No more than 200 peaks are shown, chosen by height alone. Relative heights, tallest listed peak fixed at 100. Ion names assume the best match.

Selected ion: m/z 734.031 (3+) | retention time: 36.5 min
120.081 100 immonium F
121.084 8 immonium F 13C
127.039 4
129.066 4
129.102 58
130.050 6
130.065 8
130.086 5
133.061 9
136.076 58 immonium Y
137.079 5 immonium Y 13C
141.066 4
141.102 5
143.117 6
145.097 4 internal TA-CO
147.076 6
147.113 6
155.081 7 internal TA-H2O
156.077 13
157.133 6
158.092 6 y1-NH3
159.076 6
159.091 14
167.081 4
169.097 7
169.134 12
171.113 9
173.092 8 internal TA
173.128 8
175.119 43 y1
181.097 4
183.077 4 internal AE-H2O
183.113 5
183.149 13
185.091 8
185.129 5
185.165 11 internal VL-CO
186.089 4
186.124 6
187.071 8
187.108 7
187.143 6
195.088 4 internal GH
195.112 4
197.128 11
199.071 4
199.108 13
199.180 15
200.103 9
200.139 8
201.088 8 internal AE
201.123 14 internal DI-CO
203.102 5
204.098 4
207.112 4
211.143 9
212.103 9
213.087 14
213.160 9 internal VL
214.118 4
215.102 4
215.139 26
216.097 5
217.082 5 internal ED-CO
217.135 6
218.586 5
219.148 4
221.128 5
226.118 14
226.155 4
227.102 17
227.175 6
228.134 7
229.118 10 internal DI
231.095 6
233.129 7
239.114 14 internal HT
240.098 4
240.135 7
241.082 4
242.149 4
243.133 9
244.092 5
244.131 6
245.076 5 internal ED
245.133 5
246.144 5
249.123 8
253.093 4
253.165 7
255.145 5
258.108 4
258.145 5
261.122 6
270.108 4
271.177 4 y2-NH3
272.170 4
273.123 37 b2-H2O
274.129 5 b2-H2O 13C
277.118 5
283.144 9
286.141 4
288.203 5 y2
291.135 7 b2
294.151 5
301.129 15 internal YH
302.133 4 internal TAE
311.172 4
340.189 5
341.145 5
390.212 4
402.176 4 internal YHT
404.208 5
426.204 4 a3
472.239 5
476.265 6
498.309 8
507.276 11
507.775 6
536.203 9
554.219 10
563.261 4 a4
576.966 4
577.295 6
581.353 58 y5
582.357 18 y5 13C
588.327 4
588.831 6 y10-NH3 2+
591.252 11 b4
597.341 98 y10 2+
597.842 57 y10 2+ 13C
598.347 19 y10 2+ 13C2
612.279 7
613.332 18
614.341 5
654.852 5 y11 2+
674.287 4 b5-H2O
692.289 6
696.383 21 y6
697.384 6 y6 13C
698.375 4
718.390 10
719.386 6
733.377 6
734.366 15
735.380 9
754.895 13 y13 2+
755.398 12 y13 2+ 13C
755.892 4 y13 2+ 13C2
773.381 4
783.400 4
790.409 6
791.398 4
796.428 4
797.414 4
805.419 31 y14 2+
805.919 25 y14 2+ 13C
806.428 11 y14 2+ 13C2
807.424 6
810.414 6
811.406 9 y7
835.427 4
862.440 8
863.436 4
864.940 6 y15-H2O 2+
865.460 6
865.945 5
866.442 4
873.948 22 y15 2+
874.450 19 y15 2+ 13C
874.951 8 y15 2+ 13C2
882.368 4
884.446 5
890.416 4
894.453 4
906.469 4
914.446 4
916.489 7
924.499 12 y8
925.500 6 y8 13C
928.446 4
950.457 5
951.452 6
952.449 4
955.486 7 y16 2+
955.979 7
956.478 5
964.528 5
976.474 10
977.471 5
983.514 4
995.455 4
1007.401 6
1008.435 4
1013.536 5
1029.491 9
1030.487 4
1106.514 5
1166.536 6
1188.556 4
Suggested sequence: (ac)-TFYHTAEDIRIDDGHVLR (99%)
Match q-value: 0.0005
Neutral mass: 2199.071 Da
Order not fixed by the main ion series: T1-F2, A6-E7, I9-R10, G14-V16

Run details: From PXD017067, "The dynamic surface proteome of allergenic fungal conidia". Sample details: organism: Alternaria alternata; material: resting conidia. Proteolysis was carried out with trypsin. The measurements were made on Q Exactive.